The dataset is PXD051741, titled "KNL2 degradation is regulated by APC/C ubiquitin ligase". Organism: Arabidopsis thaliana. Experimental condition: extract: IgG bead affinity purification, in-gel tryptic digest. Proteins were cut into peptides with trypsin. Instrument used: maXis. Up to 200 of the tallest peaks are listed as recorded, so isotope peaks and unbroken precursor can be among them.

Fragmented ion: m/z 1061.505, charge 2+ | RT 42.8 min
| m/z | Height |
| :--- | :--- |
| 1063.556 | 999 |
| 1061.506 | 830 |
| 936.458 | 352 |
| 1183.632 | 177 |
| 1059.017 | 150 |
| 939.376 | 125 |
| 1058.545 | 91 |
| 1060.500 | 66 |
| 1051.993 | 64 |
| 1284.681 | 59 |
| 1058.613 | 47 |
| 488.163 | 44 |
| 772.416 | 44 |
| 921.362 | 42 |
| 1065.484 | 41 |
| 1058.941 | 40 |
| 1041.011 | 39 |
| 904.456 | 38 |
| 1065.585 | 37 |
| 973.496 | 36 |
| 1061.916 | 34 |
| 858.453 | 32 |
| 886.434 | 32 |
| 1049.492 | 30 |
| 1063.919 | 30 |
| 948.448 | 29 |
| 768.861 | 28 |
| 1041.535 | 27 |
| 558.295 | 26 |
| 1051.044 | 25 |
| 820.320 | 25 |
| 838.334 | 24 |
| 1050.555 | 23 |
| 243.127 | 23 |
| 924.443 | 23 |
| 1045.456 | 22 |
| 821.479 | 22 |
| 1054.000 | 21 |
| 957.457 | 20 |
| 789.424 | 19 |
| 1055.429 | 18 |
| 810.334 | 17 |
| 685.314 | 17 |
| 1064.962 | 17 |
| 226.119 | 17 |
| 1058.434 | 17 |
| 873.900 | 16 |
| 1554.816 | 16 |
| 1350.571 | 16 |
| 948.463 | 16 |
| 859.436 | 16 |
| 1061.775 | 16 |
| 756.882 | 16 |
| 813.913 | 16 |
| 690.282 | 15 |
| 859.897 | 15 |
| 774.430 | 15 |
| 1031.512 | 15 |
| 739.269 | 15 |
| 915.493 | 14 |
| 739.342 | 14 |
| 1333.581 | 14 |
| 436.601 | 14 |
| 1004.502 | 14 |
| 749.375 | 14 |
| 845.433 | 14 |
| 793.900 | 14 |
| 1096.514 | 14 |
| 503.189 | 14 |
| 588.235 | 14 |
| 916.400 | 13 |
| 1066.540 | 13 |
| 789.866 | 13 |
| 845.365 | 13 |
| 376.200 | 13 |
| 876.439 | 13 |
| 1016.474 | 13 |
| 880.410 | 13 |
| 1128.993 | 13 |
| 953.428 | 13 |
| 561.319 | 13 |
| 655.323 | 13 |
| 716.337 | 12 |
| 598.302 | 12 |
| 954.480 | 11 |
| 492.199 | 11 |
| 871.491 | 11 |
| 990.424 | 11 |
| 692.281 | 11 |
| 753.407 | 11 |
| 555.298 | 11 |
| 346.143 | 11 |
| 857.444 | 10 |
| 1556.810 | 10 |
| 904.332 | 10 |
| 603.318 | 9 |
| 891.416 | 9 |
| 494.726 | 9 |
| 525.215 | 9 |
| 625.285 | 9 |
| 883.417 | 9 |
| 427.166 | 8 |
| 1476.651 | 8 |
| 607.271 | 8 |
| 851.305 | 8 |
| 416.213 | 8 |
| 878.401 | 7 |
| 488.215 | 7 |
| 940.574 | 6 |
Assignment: SYPM[+15.9949]EDVTPLNSPNITEAK (90%)
Formula: C91H144N22O34S; Calculated mass: 2120.9936 Da; Explained intensity: 39%; Observed mass: 2120.995 Da; Order not fixed by the main ion series: S1-Y2, P3-D6, P9-L10, P13-N14, I15-K19
Fragment annotation:
561.319 → y5
588.235 → int(PM[+15.9949]EDV)
739.269 → b6
772.416 → y7
810.334 → a7
820.320 → b7-H2O
838.334 → b7
859.436 → y8
904.456 → y17-CH4SO^2+
921.362 → b8-H2O
936.458 → y17^2+
939.376 → b8
973.496 → y9
1061.506 → p^2+
1183.632 → y11
1284.681 → y12
1333.581 → b12-NH3
1350.571 → b12